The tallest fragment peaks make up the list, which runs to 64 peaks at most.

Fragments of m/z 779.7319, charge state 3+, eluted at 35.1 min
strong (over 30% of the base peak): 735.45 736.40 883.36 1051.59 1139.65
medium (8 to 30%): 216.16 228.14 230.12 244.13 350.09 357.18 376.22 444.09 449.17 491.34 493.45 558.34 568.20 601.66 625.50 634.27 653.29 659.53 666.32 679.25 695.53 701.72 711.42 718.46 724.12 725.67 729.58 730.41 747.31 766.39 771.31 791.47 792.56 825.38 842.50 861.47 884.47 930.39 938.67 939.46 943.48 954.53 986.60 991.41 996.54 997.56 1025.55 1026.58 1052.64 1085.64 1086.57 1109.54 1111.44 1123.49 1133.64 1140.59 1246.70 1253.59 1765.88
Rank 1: NEISKPSTEVLNSFDTSLVEK [firm, 99%]
Modifications: none; Chemical formula: C101H165N25O38; Matched intensity: 28%; Bonds covered: 8 of 20; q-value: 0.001; Neutral mass: 2336.174 Da; Stretches of unproven order: N1-E2, S4-K5, P6-E9, S13-F14, D15-K21
Fragment ions:
m/z 216.16: a2
m/z 244.13: b2
m/z 357.18: b3
m/z 659.53: y6-17
m/z 791.47: y7
m/z 883.36: y16^2+
m/z 938.67: y8 or y17-18^2+
m/z 986.60: b9
m/z 991.41: y18^2+
m/z 1025.55: y9
m/z 1026.58: y9 M+1
m/z 1085.64: b10
m/z 1086.57: b10 M+1
m/z 1139.65: y10
m/z 1140.59: y10 M+1
m/z 1765.88: y16

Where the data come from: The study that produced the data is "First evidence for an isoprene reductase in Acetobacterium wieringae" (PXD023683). Recorded for this sample: organism: enrichment culture (Acetobacterium wieringae and Comamonas sp.); material: cells; medium: H2/bicarbonate minimal medium; treatment: no isoprene; time: 10 days. The sample was digested using trypsin. Instrument: Orbitrap Fusion Lumos, HCD. Expect fragment mass errors of up to 0.5 m/z.